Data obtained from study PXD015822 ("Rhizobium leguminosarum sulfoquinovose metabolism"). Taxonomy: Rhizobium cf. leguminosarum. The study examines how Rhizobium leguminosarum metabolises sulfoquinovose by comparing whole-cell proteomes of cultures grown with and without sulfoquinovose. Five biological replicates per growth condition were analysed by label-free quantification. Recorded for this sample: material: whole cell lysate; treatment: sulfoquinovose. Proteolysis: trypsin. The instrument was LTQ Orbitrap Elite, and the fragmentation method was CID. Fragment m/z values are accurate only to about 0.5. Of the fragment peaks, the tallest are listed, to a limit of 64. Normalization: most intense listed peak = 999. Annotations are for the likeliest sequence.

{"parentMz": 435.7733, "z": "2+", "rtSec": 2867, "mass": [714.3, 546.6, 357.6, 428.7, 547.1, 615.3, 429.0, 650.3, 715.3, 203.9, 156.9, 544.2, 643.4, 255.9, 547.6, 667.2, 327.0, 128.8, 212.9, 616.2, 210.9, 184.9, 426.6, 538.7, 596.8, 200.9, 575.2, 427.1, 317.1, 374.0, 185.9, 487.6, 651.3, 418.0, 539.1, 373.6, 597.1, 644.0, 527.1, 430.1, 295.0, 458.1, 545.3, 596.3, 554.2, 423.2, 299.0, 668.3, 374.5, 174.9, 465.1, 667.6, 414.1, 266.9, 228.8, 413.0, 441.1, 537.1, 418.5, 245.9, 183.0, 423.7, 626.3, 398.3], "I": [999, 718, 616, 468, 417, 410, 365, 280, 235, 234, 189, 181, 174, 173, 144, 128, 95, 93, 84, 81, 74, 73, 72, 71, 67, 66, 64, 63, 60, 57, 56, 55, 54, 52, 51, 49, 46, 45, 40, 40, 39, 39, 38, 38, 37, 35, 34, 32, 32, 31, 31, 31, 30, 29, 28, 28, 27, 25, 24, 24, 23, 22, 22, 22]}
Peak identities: 203.9 -> y2 +GK, 317.1 -> y3 +I, 544.2 -> y5 +NL, 615.3 -> y6 +A, 714.3 -> y7 +V, 357.6 -> y7 2+, 156.9 -> b2 +GV, 255.9 -> b3 +V, 327.0 -> b4 +A, 441.1 -> b5 +N, 554.2 -> b6 +L, 667.2 -> b7 +I, 527.1 -> y5-NH3, 537.1 -> b6-NH3, 650.3 -> b7-NH3, 128.8 -> a2 or y1-H2O, 545.3 -> y5 13C, 616.2 -> y6 13C, 651.3 -> b7-NH3 13C, 715.3 -> y7 13C
Peptide: GVVANLIGK
Est. probability: 99%
Mass error: -1.6 ppm; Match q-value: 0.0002; Precursor neutral mass: 869.532 Da; Order not fixed by the main ion series: G1-V2, G8-K9